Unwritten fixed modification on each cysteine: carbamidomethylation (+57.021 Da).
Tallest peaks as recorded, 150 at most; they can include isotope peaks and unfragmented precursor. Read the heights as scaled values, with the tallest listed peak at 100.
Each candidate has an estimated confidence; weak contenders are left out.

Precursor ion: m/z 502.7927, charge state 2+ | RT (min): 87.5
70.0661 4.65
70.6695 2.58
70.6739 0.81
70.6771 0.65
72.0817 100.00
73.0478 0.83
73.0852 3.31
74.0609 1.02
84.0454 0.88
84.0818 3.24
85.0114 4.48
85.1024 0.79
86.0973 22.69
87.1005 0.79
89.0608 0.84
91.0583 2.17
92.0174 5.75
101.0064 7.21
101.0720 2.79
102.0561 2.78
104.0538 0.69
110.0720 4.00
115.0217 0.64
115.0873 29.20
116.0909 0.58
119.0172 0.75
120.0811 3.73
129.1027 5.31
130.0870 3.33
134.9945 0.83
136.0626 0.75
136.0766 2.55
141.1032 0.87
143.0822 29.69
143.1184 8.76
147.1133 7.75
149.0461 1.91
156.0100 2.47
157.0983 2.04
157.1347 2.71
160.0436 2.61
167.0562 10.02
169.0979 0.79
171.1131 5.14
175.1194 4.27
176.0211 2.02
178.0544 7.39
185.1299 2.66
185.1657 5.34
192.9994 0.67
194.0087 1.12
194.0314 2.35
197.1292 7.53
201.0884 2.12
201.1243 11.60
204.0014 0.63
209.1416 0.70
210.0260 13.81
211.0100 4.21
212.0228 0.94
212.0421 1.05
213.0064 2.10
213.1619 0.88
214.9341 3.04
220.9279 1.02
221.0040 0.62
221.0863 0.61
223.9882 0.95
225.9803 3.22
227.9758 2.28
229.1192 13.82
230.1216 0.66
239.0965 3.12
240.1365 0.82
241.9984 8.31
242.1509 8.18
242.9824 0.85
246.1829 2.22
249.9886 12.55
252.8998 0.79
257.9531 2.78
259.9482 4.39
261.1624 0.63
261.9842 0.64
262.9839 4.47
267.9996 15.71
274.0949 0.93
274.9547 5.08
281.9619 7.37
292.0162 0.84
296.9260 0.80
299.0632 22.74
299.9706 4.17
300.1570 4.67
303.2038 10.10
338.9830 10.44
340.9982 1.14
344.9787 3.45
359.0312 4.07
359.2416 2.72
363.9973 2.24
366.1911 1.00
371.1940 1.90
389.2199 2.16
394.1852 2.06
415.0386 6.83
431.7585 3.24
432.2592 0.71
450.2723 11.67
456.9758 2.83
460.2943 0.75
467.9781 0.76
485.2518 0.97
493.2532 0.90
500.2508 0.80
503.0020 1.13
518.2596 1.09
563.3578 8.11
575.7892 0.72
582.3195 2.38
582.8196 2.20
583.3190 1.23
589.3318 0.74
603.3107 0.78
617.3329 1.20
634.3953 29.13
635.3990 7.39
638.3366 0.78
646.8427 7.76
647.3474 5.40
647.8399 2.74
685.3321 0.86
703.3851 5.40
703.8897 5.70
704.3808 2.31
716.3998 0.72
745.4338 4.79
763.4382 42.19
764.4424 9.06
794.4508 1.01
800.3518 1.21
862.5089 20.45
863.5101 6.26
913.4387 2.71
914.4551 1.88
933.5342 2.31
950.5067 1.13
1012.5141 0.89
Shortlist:
1) AAVEALFGVK (confidence 0.99)
PTMs: none
Calculated mass: 1003.5702 Da
Precursor mass error: +0.6 ppm
Bonds covered: 8 of 9
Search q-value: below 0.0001
Neutral mass: 1003.571 Da
Order not shown by the fragments: none
Annotated peaks:
immonium V: 72.0817
immonium V M+1: 73.0852
immonium E-18: 84.0454
immonium K-17: 84.0818
immonium L/I: 86.0973
immonium L/I M+1: 87.1005
immonium E: 102.0561
a2: 115.0873
a2 M+1: 116.0909
immonium F: 120.0811
y1-18: 129.1027
y1-17: 130.0870
b2: 143.0822
AV-28 internal: 143.1184
y1: 147.1133
GV internal: 157.0983
AL-28 internal: 157.1347
AV internal: 171.1131
AL internal: 185.1299
EA internal: 201.0884
VE-28 internal: 201.1243
VE internal: 229.1192
VE internal M+1: 230.1216
b3: 242.1509
y2: 246.1829
LF internal: 261.1624
AVE internal: 300.1570
y3: 303.2038
b4: 371.1940
ALFG internal: 389.2199
y8(2+): 431.7585
y4-18: 432.2592
y4: 450.2723
y5: 563.3578
y6: 634.3953
y6 M+1: 635.3990
y7-18: 745.4338
y7: 763.4382
y7 M+1: 764.4424
y8: 862.5089
y8 M+1: 863.5101

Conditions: Proteins were digested with trypsin. The instrument in this experiment was Q Exactive.